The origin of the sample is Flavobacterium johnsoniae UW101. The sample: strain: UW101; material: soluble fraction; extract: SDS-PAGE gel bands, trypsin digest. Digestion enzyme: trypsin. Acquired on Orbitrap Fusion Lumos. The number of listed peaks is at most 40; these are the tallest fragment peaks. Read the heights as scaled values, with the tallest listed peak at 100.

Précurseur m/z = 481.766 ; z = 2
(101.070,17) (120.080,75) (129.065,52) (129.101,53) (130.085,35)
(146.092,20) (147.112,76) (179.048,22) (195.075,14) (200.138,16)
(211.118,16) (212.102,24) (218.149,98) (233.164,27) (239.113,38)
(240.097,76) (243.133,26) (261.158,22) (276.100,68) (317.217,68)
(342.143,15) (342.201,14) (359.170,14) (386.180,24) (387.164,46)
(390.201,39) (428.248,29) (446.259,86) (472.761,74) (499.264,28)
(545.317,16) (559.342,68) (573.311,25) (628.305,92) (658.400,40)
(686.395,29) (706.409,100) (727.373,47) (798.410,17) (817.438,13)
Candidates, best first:
#1 QQFLEVAK 0.99
Mods: none; Molecular formula: C44H71N11O13; Monoisotopic mass: 961.5233 Da; Intensity explained: 79%; Protein match: SAM-dependent chlorinase/fluorinase (Fjoh_2724, A5FGD0); Residues: 189-196; Species: Flavobacterium johnsoniae; Order not fixed by the main ion series: none
Explained peaks:
(101.070,17)(a1) (120.080,75)(F immonium) (129.065,52)(n/a) (129.101,53)(y1-H2O) (130.085,35)(y1-NH3)
(146.092,20)(n/a) (147.112,76)(y1) (179.048,22)(n/a) (195.075,14)(n/a) (200.138,16)(y2-H2O)
(211.118,16)(n/a) (212.102,24)(n/a) (218.149,98)(y2) (233.164,27)(FL-CO internal) (239.113,38)(b2-H2O)
(240.097,76)(b2-NH3) (243.133,26)(LE internal) (261.158,22)(FL internal) (276.100,68)(n/a) (317.217,68)(y3)
(342.143,15)(n/a) (342.201,14)(LEV internal) (359.170,14)(n/a) (386.180,24)(b3-H2O) (387.164,46)(b3-NH3)
(390.201,39)(FLE internal) (428.248,29)(y4-H2O) (446.259,86)(y4) (472.761,74)(precursor-H2O++) (499.264,28)(b4-H2O)
(545.317,16)(n/a) (559.342,68)(y5) (573.311,25)(n/a) (628.305,92)(b5-H2O) (658.400,40)(n/a)
(686.395,29)(n/a) (706.409,100)(y6) (727.373,47)(b6-H2O) (798.410,17)(b7-H2O) (817.438,13)(y7-NH3)